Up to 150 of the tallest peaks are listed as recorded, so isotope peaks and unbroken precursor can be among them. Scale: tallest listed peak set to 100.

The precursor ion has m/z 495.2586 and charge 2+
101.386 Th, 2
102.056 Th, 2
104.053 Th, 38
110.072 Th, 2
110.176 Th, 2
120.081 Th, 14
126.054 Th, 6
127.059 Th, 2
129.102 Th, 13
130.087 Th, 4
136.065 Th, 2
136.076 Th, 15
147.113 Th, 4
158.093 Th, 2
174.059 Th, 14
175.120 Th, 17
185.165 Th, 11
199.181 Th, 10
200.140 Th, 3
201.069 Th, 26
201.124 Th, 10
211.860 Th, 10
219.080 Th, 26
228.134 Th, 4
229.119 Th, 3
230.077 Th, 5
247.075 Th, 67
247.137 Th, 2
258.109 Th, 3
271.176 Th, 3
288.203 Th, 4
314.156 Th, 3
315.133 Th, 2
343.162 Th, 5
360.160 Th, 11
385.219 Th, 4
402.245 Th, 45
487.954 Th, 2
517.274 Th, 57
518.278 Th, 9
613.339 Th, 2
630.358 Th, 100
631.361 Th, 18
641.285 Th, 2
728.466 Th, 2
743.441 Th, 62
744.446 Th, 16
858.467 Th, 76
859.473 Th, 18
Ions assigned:
| m/z | ion |
|---|---|
| 175.120 | y1 +R |
| 288.203 | y2 +L |
| 402.245 | y3 +N |
| 517.274 | y4 +D |
| 630.358 | y5 +I |
| 743.441 | y6 +I |
| 858.467 | y7 +D |
| 247.075 | b2 +MD |
| 360.160 | b3 +I |
| 158.093 | y1-NH3 |
| 271.176 | y2-NH3 |
| 385.219 | y3-NH3 |
| 219.080 | a2 |
| 200.140 | NL-CO internal |
| 201.124 | DI-CO internal |
| 228.134 | NL internal |
| 229.119 | DI internal |
| 230.077 | DN internal |
| 343.162 | IDN internal |
| 104.053 | imm(M) |
| 518.278 | y4 isotope |
| 631.361 | y5 isotope |
| 744.446 | y6 isotope |
| 859.473 | y7 isotope |
Best candidate: MDIIDNLR, secure, 99%
Mods: none | Elemental formula: C41H72N12O14S | Calculated mass: 988.5012 Da | Explained intensity: 79% | Order taken from the database: none

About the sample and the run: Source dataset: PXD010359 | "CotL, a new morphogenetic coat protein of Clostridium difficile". The sample material stems from Clostridioides difficile 630. The digest was prepared with trypsin. Fragmentation: HCD; instrument: Q Exactive HF.